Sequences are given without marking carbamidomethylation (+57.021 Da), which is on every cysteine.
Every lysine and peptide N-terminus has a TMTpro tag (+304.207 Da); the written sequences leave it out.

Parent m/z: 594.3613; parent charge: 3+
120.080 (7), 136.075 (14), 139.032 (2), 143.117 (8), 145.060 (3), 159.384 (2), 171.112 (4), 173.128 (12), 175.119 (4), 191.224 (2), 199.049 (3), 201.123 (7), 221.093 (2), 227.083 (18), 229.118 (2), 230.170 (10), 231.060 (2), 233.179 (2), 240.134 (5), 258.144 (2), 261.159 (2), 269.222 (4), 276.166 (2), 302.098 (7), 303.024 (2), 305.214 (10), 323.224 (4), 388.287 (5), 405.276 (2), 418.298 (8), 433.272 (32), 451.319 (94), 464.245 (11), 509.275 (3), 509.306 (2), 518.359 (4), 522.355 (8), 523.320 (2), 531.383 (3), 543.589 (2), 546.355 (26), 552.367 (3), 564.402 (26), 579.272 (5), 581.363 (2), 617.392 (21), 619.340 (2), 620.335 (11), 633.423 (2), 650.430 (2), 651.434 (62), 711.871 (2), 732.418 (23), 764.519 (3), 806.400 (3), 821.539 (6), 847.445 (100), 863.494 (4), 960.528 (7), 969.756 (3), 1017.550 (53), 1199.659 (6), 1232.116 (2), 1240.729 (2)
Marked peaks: 451.32 -> y1 +K; 564.40 -> y2 +I; 651.43 -> y3 +S; 764.52 -> y4 +I; 821.54 -> y5 +G; 433.27 -> b1 +Q; 546.36 -> b2 +I; 617.39 -> b3 +A; 732.42 -> b4 +D; 847.45 -> b5 +D; 960.53 -> b6 +L; 1017.55 -> b7 +G; 633.42 -> y3-H2O; 1199.66 -> b9-H2O; 405.28 -> a1; 518.36 -> a2; 143.12 -> int LG-CO; 171.11 -> int LG; 173.13 -> int IS-CO; 201.12 -> int IS; 229.12 -> int DL; 231.06 -> int DD; 240.13 -> int GIS-H2O; 258.14 -> int GIS; 302.10 -> int ADD; 305.21 -> intact tag
Peptide candidates:
1) QIADDLGISIK, 99%
Elemental formula: C67[13C]14H139N15[15N]4O24
Explained intensity: 76%
Backbone bonds with an ion: 10 of 10
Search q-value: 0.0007
Precursor neutral mass: 1780.062 Da
Stretches of unproven order: none

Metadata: enzyme=trypsin. Instrument used: Orbitrap Exploris 480. The software merged each recognised isotope cluster into one peak at charge 1.